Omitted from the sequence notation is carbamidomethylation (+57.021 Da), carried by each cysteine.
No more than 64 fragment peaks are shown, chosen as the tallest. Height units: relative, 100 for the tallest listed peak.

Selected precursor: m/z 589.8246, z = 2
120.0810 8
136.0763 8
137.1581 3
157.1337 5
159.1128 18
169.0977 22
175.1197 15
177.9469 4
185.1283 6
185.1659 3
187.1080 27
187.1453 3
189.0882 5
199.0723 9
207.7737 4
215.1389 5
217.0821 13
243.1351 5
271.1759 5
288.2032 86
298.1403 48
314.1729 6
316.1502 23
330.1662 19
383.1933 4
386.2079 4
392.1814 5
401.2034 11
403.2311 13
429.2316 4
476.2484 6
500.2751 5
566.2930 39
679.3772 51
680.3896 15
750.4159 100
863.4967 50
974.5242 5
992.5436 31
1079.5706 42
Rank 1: VSELALYDIR
Assignment confidence: near certain, 99%
Modified residues: none; Elemental formula: C53H87N13O17; Calculated monoisotopic mass: 1177.6343 Da; Precursor mass error: +0.3 ppm; Matched intensity: 93%; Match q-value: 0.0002; Protein: Malate dehydrogenase (AO090005000438, Q2USG3); Organism: Aspergillus oryzae; Precursor neutral mass: 1177.635 Da; Order taken from the database: none
Peaks accounted for:
750.42  y6
288.20  y2
679.38  y5
863.50  y7
298.14  b3-18
1079.57  y9
566.29  y4
992.54  y8
187.11  b2
316.15  b3
169.10  b2-18
330.17  int. SEL
159.11  a2
175.12  y1
217.08  int. SE
403.23  y3
401.20  int. SELA
199.07  int. SE-18
136.08  Y immonium
185.13  int. LA
314.17  int. ELA
157.13  int. LA-28
392.18  int. LYD
215.14  int. EL-28
189.09  int. SE-28
974.52  y8-18
243.14  int. EL
500.28  b5
271.18  y2-17
429.23  b4
386.21  y3-17

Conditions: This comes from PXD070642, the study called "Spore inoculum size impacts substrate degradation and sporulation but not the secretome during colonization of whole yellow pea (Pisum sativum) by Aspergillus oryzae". The study's record names Lathyrus oleraceus and Aspergillus oryzae RIB40. The study asks how spore inoculum size affects solid-state fermentation of whole yellow pea by Aspergillus oryzae, grown for 7 days. Aqueous extracts of colonized peas from different inoculum sizes were compared by secretome proteomics, alongside enzyme assays, colonization, biomass loss and sporulation. Recorded for this sample: material: aqueous extract of colonized pea; time: 7 days; medium: whole yellow pea (solid-state fermentation). The sample was digested using trypsin. What were the spectra measured on? Orbitrap Exploris 480.